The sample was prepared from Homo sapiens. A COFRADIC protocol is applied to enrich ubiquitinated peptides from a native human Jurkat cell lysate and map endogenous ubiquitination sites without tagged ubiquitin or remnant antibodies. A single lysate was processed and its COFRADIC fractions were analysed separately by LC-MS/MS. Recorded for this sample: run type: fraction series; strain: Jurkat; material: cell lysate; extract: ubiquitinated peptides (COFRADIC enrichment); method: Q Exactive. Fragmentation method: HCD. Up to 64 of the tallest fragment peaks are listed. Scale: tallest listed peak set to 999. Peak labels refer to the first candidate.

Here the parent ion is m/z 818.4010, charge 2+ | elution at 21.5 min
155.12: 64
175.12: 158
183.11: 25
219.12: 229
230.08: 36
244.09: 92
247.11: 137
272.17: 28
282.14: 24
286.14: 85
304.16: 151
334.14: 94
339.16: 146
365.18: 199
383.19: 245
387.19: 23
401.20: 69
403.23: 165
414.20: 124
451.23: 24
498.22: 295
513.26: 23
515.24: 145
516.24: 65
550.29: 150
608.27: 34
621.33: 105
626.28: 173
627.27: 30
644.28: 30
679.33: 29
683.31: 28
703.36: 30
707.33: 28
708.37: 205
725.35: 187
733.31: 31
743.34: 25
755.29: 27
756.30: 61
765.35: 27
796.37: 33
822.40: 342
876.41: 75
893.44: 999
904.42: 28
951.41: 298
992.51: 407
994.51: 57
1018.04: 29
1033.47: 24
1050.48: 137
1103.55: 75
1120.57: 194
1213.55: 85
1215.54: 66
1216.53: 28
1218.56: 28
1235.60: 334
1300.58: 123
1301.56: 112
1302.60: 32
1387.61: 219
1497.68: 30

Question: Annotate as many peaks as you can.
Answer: y1+ (175.12), internal-DQ (244.09), y2+ (304.16), b3-H2O+ (383.19), b3+ (401.20), y3+ (403.23), internal-DQVA (414.20), b4-H2O+ (498.22), y4+ (550.29), y5+ (621.33), b5-H2O+ (626.28), b5+ (644.28), y6+ (708.37), b6-H2O+ (725.35), b7-H2O+ (796.37), y7+ (822.40), y8-NH3+ (876.41), y8+ (893.44), y9+ (992.51), y10-NH3+ (1103.55), y10+ (1120.57), b11-H2O+ (1215.54), b11-NH3+ (1216.53), y11-NH3+ (1218.56), y11+ (1235.60)

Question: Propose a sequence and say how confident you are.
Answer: [Acetyl]-ETKDQVANSAFVER
Confidence: good, 95%
Could also be: ETK[Acetyl]DQVANSAFVER [speculative, 5%]